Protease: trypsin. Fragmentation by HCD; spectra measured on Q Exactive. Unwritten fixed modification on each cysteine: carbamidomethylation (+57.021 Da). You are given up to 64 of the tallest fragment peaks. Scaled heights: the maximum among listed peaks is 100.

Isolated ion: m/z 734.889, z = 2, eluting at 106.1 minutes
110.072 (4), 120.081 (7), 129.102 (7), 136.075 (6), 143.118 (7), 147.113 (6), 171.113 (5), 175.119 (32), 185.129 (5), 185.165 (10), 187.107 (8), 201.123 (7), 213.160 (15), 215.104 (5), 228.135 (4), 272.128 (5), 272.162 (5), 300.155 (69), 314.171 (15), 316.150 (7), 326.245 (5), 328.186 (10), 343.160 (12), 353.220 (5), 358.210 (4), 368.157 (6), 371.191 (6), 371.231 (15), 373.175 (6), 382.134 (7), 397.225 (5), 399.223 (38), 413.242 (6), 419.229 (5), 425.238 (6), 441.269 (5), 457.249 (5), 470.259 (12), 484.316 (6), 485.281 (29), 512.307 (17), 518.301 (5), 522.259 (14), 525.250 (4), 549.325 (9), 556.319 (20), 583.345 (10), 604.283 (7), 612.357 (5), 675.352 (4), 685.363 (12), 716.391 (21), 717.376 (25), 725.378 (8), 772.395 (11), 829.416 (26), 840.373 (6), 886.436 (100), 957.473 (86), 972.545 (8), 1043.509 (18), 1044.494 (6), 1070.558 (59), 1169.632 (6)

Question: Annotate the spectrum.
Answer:
175.119 → y1
485.281 → y4
556.319 → y5
685.363 → y6
772.395 → y7
829.416 → y8
886.436 → y9
957.473 → y10
1070.558 → y11
1169.632 → y12
300.155 → b3
399.223 → b4
512.307 → b5
583.345 → b6
272.162 → a3
371.231 → a4
484.316 → a5
185.129 → int. LA
185.165 → int. LV-CO
213.160 → int. LV
326.245 → int. LVL
328.186 → int. DLV
441.269 → int. DLVL

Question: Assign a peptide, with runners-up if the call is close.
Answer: ADLVLAGGSEAPVNR (firm)

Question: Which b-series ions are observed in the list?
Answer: b3, b4, b5 and b6.

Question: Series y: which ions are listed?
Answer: y1, y4, y5, y6, y7, y8, y9, y10, y11 and y12.